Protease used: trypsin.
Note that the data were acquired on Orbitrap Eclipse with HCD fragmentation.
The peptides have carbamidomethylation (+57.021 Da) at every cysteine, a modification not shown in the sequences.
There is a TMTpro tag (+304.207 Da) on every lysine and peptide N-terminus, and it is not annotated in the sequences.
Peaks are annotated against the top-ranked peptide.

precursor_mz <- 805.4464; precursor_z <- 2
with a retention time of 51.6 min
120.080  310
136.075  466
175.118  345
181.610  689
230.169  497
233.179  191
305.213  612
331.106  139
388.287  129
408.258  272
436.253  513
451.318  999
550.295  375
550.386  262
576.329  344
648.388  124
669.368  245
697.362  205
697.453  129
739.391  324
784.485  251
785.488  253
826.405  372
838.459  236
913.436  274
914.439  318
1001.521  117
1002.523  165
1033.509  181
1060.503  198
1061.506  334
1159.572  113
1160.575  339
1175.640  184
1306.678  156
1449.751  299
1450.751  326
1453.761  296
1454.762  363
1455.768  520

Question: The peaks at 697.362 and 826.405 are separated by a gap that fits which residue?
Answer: The match is glutamate (E): gap 129.043, residue mass 129.043.

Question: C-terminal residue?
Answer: The residue is lysine (K).

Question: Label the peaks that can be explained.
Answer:
  451.318 y1
  550.386 y2
  697.453 y3
  784.485 y4
  436.253 b1
  550.295 b2
  697.362 b3
  826.405 b4
  913.436 b5
  1060.503 b6
  1159.572 b7
  408.258 a1
  669.368 a3
  120.080 F immonium
  305.213 intact tag
  785.488 y4+i
  914.439 b5+i

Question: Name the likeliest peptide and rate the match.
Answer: MNFESFVK
Assignment confidence: confident

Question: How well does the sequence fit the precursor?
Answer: The computed m/z is 805.4488; the error is therefore -3.0 ppm.